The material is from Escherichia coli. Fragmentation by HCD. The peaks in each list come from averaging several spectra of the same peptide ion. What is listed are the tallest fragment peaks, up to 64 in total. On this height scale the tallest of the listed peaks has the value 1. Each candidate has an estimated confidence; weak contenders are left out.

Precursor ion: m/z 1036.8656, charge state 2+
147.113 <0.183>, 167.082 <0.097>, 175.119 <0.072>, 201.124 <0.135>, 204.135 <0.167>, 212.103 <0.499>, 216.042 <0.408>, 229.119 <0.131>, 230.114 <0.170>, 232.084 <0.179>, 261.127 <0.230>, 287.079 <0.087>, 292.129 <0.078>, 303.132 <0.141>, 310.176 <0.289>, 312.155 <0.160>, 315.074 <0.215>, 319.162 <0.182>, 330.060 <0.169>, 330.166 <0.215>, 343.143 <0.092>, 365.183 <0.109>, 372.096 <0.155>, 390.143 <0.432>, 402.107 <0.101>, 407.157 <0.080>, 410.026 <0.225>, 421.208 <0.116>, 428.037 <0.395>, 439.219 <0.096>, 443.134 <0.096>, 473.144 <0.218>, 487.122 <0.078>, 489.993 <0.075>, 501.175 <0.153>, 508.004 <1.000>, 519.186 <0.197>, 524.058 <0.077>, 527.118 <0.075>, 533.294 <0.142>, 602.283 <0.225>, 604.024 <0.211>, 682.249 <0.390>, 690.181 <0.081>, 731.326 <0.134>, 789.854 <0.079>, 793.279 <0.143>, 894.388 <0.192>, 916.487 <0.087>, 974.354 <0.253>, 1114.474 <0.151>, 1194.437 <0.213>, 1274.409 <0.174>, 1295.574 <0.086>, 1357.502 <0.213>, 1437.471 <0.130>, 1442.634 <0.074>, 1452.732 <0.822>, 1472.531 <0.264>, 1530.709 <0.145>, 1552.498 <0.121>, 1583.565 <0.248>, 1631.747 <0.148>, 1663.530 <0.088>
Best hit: ASAY(+79.97)QDY(+79.97)GYYEYEYK
Match confidence: very low, 35%
Next best: ASAY(+79.97)QDYGYY(+79.97)EYEYK [very low, 25%]; ASAY(+79.97)QDYGY(+79.97)YEYEYK [very low, 20%]; ASAY(+79.97)QDYGYYEYEY(+79.97)K [very low, 5%]; something else [very low, 15%]
Localization is not certain.
From protein: Tyrosine-protein kinase wzc (wzc, P76387)
Species: Escherichia coli
Ions assigned, taking the likeliest candidate:
147.113 <0.183> y1, 167.082 <0.097> unknown, 175.119 <0.072> unknown, 201.124 <0.135> unknown, 204.135 <0.167> unknown, 212.103 <0.499> b3-H2O, 216.042 <0.408> Imm-Y(ph), 229.119 <0.131> unknown, 230.114 <0.170> b3, 232.084 <0.179> unknown, 261.127 <0.230> unknown, 287.079 <0.087> unknown, 292.129 <0.078> unknown, 303.132 <0.141> unknown, 310.176 <0.289> y2, 312.155 <0.160> unknown, 315.074 <0.215> unknown, 319.162 <0.182> unknown, 330.060 <0.169> unknown, 330.166 <0.215> unknown, 343.143 <0.092> unknown, 365.183 <0.109> unknown, 372.096 <0.155> unknown, 390.143 <0.432> unknown, 402.107 <0.101> int SAY(+79.97), 407.157 <0.080> unknown, 410.026 <0.225> unknown, 421.208 <0.116> y3-H2O, 428.037 <0.395> unknown, 439.219 <0.096> y3, 443.134 <0.096> int AY(+79.97)Q, 473.144 <0.218> b4, 487.122 <0.078> int Y(+79.97)QD, 489.993 <0.075> unknown, 501.175 <0.153> unknown, 508.004 <1.000> unknown, 519.186 <0.197> unknown, 524.058 <0.077> unknown, 527.118 <0.075> unknown, 533.294 <0.142> unknown, 602.283 <0.225> y4, 604.024 <0.211> unknown, 682.249 <0.390> unknown, 690.181 <0.081> unknown, 731.326 <0.134> y5, 789.854 <0.079> unknown, 793.279 <0.143> unknown, 894.388 <0.192> y6, 916.487 <0.087> unknown, 974.354 <0.253> unknown, 1114.474 <0.151> y8, 1194.437 <0.213> unknown, 1274.409 <0.174> unknown, 1295.574 <0.086> unknown, 1357.502 <0.213> y9, 1437.471 <0.130> unknown, 1442.634 <0.074> unknown, 1452.732 <0.822> unknown, 1472.531 <0.264> y10, 1530.709 <0.145> unknown, 1552.498 <0.121> unknown, 1583.565 <0.248> y11-NH3, 1631.747 <0.148> unknown, 1663.530 <0.088> unknown